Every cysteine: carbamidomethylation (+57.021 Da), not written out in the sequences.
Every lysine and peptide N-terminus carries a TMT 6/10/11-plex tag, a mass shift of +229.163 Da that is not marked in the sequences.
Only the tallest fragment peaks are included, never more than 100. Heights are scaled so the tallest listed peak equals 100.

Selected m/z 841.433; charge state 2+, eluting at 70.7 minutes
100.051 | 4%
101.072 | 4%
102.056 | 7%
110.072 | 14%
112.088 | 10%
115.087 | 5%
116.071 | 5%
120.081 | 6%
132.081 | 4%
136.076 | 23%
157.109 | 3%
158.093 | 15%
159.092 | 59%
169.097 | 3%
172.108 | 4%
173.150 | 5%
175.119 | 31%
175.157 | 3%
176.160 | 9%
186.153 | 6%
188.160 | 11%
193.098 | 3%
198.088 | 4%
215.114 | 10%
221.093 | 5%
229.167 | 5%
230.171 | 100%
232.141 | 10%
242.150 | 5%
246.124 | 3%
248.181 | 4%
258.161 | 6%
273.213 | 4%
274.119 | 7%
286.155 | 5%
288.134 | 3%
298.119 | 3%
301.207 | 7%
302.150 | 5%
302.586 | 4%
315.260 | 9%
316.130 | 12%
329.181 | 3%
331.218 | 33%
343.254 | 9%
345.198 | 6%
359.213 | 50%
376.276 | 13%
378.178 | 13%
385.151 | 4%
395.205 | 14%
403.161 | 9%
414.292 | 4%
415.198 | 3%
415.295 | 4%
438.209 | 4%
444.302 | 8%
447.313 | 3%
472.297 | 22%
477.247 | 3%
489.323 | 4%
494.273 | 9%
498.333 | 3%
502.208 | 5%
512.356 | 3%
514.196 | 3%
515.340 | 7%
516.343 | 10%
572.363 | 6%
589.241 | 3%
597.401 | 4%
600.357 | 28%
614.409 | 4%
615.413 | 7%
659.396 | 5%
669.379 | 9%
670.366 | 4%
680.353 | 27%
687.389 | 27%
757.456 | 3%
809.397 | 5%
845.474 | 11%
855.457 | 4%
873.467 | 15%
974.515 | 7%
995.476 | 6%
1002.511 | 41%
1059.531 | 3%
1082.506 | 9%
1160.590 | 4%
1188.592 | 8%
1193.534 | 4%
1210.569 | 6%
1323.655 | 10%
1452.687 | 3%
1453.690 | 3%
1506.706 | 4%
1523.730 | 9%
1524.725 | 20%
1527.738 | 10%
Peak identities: 101.07: imm Q | 102.06: imm E | 112.09: imm R-NH3 | 136.08: imm Y | 157.11: y1-H2O | 158.09: y1-NH3 | 159.09: imm W | 175.12: y1 | 193.10: internal YG-CO | 215.11: y2-NH3 | 221.09: internal YG | 230.17: whole tag | 232.14: y2 | 242.15: internal LQ | 246.12: internal SW-CO | 258.16: internal WV-CO | 274.12: internal SW | 286.16: internal WV | 288.13: internal WE-CO | 298.12: internal WE-H2O | 316.13: internal WE | 329.18: internal LQS | 331.22: a1 | 359.21: b1 | 378.18: y3-NH3 | 385.15: internal SWE-H2O | 395.21: y3 | 403.16: internal SWE | 415.20: internal EWV | 444.30: a2 | 472.30: b2 | 477.25: y4-NH3 | 494.27: y4 | 502.21: internal WEW | 572.36: a3 | 589.24: internal SWEW | 600.36: b3 | 659.40: a4 | 669.38: b4-H2O | 670.37: b4-NH3 | 680.35: y5 | 687.39: b4 | 809.40: y6 | 845.47: a5 | 855.46: b5-H2O | 873.47: b5 | 974.52: a6 | 995.48: y7 | 1002.51: b6 | 1082.51: y8 | 1160.59: a7 | 1188.59: b7 | 1193.53: y9-NH3 | 1210.57: y9 | 1323.66: y10
Top hit: ELQSWEWVYGR
Estimated confidence: secure
Alternative assignments: none
Modified residues: only the fixed ones
Monoisotopic mass: 1680.8463 Da
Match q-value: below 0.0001
Protein match: Lipoyl amidotransferase LIPT1, mitochondrial (Lipt1, Q8VCM4)
Protein positions: 265-275
Neutral mass: 1680.851 Da

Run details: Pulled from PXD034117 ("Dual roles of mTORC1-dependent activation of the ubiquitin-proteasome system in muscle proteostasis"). The sample is from Mus musculus. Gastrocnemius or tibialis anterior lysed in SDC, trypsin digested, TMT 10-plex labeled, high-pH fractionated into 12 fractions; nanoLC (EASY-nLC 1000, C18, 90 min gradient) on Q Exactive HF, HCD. The proteins had been digested by trypsin. Instrument used: Q Exactive HF.